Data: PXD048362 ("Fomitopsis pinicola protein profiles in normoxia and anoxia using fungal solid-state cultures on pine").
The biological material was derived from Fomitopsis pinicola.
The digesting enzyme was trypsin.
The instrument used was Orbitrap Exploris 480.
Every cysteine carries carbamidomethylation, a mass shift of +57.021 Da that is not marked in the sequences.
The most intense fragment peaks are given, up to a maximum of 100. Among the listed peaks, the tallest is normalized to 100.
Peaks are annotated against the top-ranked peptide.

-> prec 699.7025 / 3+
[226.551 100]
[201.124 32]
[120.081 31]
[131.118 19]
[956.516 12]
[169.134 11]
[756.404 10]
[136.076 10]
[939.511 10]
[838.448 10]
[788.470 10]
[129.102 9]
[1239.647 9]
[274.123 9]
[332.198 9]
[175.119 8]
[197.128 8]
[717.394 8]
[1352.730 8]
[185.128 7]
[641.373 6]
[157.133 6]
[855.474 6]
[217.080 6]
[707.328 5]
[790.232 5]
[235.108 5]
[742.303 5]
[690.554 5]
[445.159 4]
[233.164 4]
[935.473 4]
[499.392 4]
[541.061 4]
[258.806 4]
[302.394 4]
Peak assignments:
175.119,y1
838.448,y8
939.511,y9
1239.647,y12
1352.730,y13
274.123,b2
120.081,imm F
Possible identities:
1. LCPVFQLSNVTGAGLDHLR: 0.90
Molecular formula: C92H149N27O27S; Theoretical neutral mass: 2096.0837 Da; Error: +0.9 ppm; Matched intensity: 21%; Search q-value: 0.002